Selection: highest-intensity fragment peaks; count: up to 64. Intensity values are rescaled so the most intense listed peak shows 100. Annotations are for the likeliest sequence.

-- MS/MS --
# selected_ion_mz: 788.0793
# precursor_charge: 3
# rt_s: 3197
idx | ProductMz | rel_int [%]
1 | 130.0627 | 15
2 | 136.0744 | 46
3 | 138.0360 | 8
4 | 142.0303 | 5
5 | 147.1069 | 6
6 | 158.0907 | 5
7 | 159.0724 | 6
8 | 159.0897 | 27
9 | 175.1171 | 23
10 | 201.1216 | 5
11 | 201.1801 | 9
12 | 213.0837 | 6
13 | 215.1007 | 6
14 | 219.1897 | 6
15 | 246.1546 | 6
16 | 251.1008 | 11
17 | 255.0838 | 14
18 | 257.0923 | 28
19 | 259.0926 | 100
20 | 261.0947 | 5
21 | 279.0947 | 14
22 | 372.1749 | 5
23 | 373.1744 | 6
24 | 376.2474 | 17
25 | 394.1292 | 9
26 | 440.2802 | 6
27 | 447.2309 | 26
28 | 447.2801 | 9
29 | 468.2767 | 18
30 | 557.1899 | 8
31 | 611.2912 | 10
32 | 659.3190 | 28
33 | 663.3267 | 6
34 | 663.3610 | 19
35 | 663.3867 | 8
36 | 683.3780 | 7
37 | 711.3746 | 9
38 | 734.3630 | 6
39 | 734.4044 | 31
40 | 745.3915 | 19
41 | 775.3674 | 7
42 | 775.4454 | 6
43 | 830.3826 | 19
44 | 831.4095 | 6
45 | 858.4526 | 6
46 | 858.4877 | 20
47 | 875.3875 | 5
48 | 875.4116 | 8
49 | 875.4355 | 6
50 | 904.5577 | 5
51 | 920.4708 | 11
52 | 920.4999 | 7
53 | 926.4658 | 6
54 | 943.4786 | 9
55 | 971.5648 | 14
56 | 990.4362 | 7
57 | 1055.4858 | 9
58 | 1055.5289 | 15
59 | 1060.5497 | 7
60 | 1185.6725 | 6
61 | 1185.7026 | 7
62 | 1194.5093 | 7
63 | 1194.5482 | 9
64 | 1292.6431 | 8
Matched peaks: 158.0907 [y1-NH3], 159.0897 [imm. W], 175.1171 [y1], 373.1744 [int GTVD], 376.2474 [b1], 447.2801 [b2], 663.3610 [b4], 734.4044 [b5], 745.3915 [y7], 858.4877 [y8], 920.4708 [b6], 971.5648 [y9], 1060.5497 [b8-H2O], 1185.6725 [y11], 1292.6431 [b10]
Putative peptide: (itraq8)-AATDAWGTVDVLINNAGITR (near certain, 99%)
Elemental formula: C96[13C]7H168N29[15N]O33
Mass error: -18.4 ppm
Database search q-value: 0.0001
Apparently also in the isolation window: (itraq8)-YGWTGGEIGFDTYFSMAR, charge 3, m/z 788.03; its peaks: 246.1546 [y2], 711.3746 [b3], 875.4116 [y7], 926.4658 [b6], 990.4362 [y8]

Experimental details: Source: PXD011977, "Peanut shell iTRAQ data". Species sampled: Arachis hypogaea. Sample details: run type: fraction series; material: shell; extract: high-pH reversed-phase peptide fraction; itraq channels: mixed treatment conditions. Peptides were produced with trypsin as the protease. The mass spectrometer was TripleTOF 5600.